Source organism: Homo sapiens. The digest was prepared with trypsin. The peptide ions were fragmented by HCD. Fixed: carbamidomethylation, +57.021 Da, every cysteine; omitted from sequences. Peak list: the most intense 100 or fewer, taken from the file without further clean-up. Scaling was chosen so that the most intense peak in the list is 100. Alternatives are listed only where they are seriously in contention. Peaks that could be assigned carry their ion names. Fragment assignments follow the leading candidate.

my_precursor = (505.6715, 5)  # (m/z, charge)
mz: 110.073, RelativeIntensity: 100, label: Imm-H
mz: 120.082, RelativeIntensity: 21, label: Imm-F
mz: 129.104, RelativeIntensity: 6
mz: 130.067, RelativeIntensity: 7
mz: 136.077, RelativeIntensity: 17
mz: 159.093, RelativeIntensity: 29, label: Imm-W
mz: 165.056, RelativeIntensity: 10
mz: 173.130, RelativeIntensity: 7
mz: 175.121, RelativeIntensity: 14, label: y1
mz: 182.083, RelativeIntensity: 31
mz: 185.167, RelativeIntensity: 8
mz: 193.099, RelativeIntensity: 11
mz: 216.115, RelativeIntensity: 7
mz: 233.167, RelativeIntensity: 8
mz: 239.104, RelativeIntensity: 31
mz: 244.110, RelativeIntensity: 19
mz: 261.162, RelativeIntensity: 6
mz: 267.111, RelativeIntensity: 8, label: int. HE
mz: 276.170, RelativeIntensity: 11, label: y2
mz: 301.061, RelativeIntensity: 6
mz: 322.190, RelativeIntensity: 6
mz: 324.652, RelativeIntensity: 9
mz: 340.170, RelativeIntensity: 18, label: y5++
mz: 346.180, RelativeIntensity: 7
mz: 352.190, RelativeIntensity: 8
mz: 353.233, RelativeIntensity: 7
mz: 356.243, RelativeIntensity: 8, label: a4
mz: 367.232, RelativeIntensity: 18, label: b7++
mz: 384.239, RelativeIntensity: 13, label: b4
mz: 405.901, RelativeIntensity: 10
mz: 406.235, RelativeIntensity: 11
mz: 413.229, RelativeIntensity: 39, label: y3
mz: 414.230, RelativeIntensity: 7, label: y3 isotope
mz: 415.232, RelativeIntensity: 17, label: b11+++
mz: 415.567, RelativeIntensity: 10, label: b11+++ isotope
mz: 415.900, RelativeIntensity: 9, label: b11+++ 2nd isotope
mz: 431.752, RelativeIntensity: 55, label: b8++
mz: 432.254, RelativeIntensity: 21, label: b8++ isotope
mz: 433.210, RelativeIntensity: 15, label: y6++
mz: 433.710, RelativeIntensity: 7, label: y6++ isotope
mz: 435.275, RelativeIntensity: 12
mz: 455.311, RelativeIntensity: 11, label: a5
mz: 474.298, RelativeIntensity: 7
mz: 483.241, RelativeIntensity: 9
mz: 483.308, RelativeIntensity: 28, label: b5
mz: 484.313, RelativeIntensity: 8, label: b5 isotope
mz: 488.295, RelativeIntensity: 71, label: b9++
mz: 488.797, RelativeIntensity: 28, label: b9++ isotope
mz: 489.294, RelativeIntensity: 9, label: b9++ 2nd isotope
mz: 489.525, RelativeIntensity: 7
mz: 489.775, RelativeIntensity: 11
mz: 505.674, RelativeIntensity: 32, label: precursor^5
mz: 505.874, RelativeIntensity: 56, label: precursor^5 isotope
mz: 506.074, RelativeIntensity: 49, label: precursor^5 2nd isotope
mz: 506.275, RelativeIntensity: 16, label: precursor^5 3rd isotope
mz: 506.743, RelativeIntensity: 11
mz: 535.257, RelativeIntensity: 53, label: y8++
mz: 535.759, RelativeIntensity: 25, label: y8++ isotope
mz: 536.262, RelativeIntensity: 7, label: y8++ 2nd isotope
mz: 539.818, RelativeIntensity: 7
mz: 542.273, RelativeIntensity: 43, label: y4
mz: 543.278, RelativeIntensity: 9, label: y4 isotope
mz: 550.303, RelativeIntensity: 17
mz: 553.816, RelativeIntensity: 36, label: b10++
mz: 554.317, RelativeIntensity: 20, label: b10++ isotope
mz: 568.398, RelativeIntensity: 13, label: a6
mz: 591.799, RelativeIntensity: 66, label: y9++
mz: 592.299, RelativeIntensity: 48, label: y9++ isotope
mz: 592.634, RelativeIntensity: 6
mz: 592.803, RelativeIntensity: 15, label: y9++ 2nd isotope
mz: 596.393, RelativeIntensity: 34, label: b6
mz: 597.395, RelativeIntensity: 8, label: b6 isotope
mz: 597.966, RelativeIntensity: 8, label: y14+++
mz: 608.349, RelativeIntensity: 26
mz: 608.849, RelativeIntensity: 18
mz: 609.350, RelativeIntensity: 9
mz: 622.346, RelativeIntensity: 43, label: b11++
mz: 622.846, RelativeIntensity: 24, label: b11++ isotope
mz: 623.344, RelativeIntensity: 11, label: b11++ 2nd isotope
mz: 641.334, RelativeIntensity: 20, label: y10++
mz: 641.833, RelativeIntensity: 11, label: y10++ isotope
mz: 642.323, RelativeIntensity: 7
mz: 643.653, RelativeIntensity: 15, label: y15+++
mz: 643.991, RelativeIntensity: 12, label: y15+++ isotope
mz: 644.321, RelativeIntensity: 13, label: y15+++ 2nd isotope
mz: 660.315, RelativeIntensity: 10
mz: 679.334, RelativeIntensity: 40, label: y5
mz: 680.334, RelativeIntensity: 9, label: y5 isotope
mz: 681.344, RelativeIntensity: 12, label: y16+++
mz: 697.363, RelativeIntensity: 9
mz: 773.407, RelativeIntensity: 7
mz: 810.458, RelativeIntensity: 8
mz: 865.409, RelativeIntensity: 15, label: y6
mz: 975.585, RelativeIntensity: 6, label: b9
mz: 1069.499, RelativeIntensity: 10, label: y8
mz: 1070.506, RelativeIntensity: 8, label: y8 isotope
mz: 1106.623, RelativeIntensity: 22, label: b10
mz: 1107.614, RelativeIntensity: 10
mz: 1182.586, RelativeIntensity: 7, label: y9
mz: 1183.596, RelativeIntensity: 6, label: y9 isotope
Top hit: GRGIVLHELMHVLGFWHEHTR 99%
Modified residues: none
Elemental formula: C115H174N36O27S
Theoretical neutral mass: 2523.3070 Da
Precursor error: +5.6 ppm
Explained intensity: 77%
Backbone bonds with an ion: 16 of 20
Protein's organism: Homo sapiens
Residues whose order the peaks leave open: G1-I4, G14-F15